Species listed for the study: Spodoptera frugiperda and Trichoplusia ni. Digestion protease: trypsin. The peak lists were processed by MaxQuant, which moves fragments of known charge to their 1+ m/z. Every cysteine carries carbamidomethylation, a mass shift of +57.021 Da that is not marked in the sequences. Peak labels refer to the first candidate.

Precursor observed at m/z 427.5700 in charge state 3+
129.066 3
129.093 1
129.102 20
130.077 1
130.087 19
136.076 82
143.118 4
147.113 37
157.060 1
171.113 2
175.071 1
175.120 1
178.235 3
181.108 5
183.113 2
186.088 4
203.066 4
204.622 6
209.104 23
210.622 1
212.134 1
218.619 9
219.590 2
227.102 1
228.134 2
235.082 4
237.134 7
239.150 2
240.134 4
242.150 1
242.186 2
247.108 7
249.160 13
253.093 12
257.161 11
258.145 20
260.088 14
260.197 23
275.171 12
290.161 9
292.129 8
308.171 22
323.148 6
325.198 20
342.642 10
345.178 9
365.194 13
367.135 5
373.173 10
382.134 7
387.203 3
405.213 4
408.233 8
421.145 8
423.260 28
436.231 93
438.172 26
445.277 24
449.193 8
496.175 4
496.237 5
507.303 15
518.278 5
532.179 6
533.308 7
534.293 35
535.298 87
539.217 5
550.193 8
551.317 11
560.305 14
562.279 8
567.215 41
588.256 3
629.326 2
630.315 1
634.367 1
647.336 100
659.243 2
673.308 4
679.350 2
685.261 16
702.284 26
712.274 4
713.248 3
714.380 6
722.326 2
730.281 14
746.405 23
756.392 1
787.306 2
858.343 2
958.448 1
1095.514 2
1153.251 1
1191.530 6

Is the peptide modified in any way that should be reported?
No.

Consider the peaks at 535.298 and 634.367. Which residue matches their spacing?
Taking the difference yields 99.069, in agreement with valine (V), residue mass 99.068.

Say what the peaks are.
147.113 → y(1) +K
275.171 → y(2) +Q
445.277 → y(4) +GL
560.305 → y(5) +D
647.336 → y(6) +S
746.405 → y(7) +V
209.104 → b(2) +HA
308.171 → b(3) +V
436.231 → b(4) +Q
218.619 → b(4)^2+
535.298 → b(5) +V
634.367 → b(6) +V
129.102 → y(1)-H2O
130.087 → y(1)-NH3
257.161 → y(2)-H2O
258.145 → y(2)-NH3
629.326 → y(6)-H2O
630.315 → y(6)-NH3
365.194 → y(7)-NH3^2+
290.161 → b(3)-H2O
518.278 → b(5)-NH3
181.108 → a(2)
408.233 → a(4)
507.303 → a(5)
143.118 → int. AV-CO
171.113 → int. AV
175.071 → int. SD-CO
203.066 → int. SD
228.134 → int. VQ
242.150 → int. LQ
260.088 → int. SDG
373.173 → int. SDGL

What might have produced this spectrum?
{"HAVQVVSDGLQK": 0.99}

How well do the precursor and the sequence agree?
Expected m/z 427.5701; deviation -0.2 ppm.

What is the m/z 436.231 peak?
The m/z 436.231 peak is b(4), meaning the first 4 residues (HAVQ), charge 1+.